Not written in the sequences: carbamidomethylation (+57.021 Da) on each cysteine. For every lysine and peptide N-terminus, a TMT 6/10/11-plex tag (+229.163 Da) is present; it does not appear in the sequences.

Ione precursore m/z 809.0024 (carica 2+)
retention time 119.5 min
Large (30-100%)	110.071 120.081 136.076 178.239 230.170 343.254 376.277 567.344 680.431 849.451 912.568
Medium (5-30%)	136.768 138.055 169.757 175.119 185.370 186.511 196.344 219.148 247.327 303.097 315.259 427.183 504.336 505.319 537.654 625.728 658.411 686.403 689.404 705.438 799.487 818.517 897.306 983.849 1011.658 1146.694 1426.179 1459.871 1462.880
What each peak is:
| m/z | ion |
|---|---|
| 376.277 | y1 +K |
| 505.319 | y2 +E |
| 705.438 | y4 +SL |
| 818.517 | y5 +L |
| 1146.694 | y8 +SQL |
| 343.254 | b1 +L |
| 686.403 | b4 +QSQ |
| 799.487 | b5 +L |
| 912.568 | b6 +L |
| 315.259 | a1 |
| 658.411 | a4 |
| 230.170 | cleaved tag |
Proposed sequence: LQSQLLSLEK
Match probability: 0.70
Close rivals: LQSQLLSIEK (0.25)
Leucine and isoleucine cannot be told apart here.
Measured neutral mass: 1615.990 Da

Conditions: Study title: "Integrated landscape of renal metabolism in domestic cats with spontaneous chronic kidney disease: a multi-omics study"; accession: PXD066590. Sample organism: Felis catus. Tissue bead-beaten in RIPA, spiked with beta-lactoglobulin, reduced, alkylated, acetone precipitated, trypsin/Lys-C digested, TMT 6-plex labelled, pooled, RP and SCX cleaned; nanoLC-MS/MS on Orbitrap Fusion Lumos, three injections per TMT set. Conditions of this sample: material: kidney medulla. For digestion, trypsin was used. The data come from Orbitrap Fusion Lumos.